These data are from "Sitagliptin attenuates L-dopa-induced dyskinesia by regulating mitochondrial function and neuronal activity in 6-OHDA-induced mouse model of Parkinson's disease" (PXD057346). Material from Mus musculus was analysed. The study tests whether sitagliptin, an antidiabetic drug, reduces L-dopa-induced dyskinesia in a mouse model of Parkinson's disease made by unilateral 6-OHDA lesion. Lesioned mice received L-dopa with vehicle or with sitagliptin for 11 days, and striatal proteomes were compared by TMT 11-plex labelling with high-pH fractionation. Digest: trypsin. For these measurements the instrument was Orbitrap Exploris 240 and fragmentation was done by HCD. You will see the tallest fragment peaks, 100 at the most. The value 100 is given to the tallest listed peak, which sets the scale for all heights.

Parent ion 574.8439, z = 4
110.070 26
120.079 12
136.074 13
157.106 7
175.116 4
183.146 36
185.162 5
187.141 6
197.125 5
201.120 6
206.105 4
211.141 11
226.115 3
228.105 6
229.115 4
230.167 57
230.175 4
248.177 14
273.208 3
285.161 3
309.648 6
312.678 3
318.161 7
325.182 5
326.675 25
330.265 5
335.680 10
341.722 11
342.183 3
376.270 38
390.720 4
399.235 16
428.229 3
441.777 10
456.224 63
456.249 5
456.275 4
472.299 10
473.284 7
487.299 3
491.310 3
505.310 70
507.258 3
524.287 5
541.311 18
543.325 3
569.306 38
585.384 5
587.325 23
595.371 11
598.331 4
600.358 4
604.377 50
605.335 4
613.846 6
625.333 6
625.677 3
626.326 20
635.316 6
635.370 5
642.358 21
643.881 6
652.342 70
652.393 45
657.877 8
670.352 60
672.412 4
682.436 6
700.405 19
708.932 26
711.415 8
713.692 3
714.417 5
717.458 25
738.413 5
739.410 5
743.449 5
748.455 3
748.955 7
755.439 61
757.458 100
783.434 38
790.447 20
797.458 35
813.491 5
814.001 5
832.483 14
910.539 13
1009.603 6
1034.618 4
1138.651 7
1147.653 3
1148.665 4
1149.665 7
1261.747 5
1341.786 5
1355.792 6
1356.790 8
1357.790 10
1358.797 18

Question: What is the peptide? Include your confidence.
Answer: RQGNLTLPLNK(+229.16)DLVEK(+229.16) - 0.99

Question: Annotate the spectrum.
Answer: 376.270 -> y1 | 505.310 -> y2 | 604.377 -> y3 | 717.458 -> y4 | 832.483 -> y5 | 595.371 -> y6^2 | 652.393 -> y7^2 | 708.932 -> y8^2 | 757.458 -> y9^2 | 814.001 -> y10^2 | 285.161 -> b2 | 342.183 -> b3 | 456.224 -> b4 | 569.306 -> b5 | 670.352 -> b6 | 335.680 -> b6^2 | 783.434 -> b7 | 790.447 -> b12^2 | 487.299 -> y2-H2O | 643.881 -> y7-NH3^2 | 748.455 -> y9-H2O^2 | 652.342 -> b6-H2O | 326.675 -> b6-H2O^2 | 428.229 -> a4 | 541.311 -> a5 | 642.358 -> a6 | 755.439 -> a7 | 1148.665 -> precursor^2 | 183.146 -> int. LP-CO | 201.120 -> int. DL-CO | 211.141 -> int. LP | 229.115 -> int. DL | 325.182 -> int. PLN | 472.299 -> int. NK(+229.16) | 473.284 -> int. K(+229.16)D | 585.384 -> int. LNK(+229.16) | 587.325 -> int. NK(+229.16)D | 682.436 -> int. PLNK(+229.16) | 700.405 -> int. LNK(+229.16)D | 797.458 -> int. PLNK(+229.16)D | 910.539 -> int. PLNK(+229.16)DL | 230.167 -> intact tag

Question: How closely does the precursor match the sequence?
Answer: theoretical_mz=574.8493; error=-9.4 ppm.

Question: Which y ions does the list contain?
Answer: y1, y2, y3, y4, y5, y6, y7, y8, y9 and y10.

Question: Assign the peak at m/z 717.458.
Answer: At m/z 717.458: y4, corresponding to the last 4 residues (LVEK), charge 1+.

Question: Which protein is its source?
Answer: NAD kinase 2, mitochondrial (Nadk2, Q8C5H8), residues 350 to 365.